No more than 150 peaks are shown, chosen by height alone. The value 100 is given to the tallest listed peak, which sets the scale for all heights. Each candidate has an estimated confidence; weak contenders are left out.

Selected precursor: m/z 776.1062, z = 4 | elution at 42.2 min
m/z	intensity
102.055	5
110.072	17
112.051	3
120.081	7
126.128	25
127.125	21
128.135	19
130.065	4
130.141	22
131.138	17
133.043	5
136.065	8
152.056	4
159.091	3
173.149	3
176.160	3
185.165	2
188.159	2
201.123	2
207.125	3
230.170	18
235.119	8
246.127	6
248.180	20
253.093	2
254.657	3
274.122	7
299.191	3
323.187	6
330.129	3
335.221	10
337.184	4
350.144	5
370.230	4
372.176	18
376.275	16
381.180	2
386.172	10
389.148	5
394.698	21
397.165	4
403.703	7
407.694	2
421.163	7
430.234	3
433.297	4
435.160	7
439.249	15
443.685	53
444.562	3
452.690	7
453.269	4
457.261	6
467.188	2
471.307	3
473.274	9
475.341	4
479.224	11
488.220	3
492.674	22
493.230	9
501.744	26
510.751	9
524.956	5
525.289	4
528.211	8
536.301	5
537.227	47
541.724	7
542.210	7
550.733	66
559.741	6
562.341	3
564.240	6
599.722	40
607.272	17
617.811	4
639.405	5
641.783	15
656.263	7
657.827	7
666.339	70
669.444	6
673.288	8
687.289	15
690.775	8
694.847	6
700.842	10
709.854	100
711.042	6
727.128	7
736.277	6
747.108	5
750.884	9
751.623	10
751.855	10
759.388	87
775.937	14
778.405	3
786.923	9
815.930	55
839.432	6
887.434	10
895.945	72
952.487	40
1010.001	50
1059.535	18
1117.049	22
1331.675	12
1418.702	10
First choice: (+229.16)-S(+79.97)AS(+79.97)PHDVDLC(+57.02)LVSPC(+57.02)EFEHRK(+229.16) - 0.99
Mods: a TMT 6/10/11-plex tag on the N-terminus, phosphorylation on S1, phosphorylation on S3, carbamidomethylation on C10, carbamidomethylation on C15 and a TMT 6/10/11-plex tag on K21; Chemical formula: C121[13C]8H205N33[15N]2O45P2S2; Share of listed intensity explained: 74%; Backbone bonds with an ion: 14 of 20; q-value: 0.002; Species: Homo sapiens; Residues whose order the peaks leave open: A2-H5, C15-E16, F17-E18, H19-R20
Labelled peaks:
102.055 immonium E
110.072 immonium H
120.081 immonium F
126.128 tag reporter
127.125 tag reporter
128.135 tag reporter
130.141 tag reporter
131.138 tag reporter
133.043 immonium C(cam)
207.125 internal PH-CO
230.170 intact tag
235.119 internal PH
246.127 internal LC(+57.02)-CO
253.093 internal HD
274.122 internal LC(+57.02)
330.129 internal DVD
335.221 y3++
350.144 internal PHD
370.230 b2-H3PO4
376.275 y1
386.172 b5-H3PO4++
389.148 internal DLC(+57.02)
397.165 b1
435.160 b5++
443.685 b6-H3PO4++
444.562 y8+++
467.188 internal HDVD
473.274 y5++
492.674 b6++
537.227 b3-H3PO4
542.210 b7++
550.733 b8-H3PO4++
564.240 internal PHDVD
599.722 b8++
607.272 b9-H3PO4++
617.811 y7++
656.263 b9++
657.827 y8-NH3++
666.339 y8++
687.289 b10-H3PO4++
700.842 y9-H2O++
709.854 y9++
736.277 b10++
759.388 y10++
815.930 y11++
887.434 y12-NH3++
895.945 y12++
952.487 y13++
1010.001 y14++
1059.535 y15++
1117.049 y16++
1331.675 y8
1418.702 y9

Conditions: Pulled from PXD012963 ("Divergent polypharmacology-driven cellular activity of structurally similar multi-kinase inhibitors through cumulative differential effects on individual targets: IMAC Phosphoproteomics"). The sample derives from Homo sapiens. The study compares two structurally related multi-kinase inhibitors, foretinib and cabozantinib, in lung cancer cells to explain their different anticancer activity. This dataset holds IMAC phosphoproteomics of H1155 cells treated with either drug or DMSO in duplicate, with all six samples combined in one TMT 6-plex pool and split into fractions. Sample details: strain: NCI-H1155; material: cells; health: lung cancer cell line; dose: 1 µM; time: 3 h; extract: IMAC phosphopeptide enrichment; tmt channels: DMSO vehicle, foretinib, cabozantinib (duplicates each). Digestion was done with trypsin. The instrument in this experiment was Q Exactive.